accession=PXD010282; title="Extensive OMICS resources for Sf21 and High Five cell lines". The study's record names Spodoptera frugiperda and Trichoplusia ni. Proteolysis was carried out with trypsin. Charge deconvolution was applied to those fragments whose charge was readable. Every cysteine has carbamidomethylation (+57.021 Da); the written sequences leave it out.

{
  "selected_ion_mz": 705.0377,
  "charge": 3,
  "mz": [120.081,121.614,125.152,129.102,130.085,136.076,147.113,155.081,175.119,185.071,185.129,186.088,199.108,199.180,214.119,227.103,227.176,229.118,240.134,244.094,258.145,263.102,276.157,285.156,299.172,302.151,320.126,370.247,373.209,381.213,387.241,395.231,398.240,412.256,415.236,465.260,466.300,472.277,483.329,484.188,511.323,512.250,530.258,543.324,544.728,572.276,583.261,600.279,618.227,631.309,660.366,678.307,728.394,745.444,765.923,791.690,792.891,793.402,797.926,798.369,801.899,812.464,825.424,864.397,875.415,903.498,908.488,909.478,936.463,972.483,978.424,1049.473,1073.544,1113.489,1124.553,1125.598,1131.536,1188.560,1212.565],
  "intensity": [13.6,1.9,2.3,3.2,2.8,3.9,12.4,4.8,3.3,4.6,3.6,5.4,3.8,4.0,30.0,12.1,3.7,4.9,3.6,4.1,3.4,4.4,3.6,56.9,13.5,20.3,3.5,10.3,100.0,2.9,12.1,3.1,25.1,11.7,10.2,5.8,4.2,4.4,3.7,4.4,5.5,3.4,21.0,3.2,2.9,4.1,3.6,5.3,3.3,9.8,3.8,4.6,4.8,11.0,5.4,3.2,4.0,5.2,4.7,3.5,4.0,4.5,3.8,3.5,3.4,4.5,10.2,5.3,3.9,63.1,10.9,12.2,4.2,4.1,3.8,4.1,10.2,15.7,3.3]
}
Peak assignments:
147.113: y1
276.157: y2
373.209: y3
472.277: y4
728.394: y7
972.483: y9
1188.560: y11
801.899: y15^2
214.119: b2
285.156: b3
398.240: b4
511.323: b5
812.464: b8
129.102: y1-18
130.085: y1-17
258.145: y2-18
908.488: y9-64
1124.553: y11-64
792.891: y15-18^2
381.213: b4-17
370.247: a4
483.329: a5
155.081: int PG
185.129: int AI
186.088: int NA
199.108: int TP
199.180: int IL-28
227.103: int PE
227.176: int IL
229.118: int ID
299.172: int NAI
302.151: int PGF
412.256: int NAIL
415.236: int LPGF
530.258: int PGFID
600.279: int PM[+15.9949]ANAV
631.309: int PGFIDT
120.081: imm. F
Rank 1: VNAILPGFIDTPM[+15.9949]ANAVPEK
How sure: 99%
Alternative assignments: none
Error: -0.6 ppm
Bond coverage: 12 of 19
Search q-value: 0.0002
Order not fixed by the main ion series: V1-N2, P6-F8, D10-T11, P12-M13, A14-A16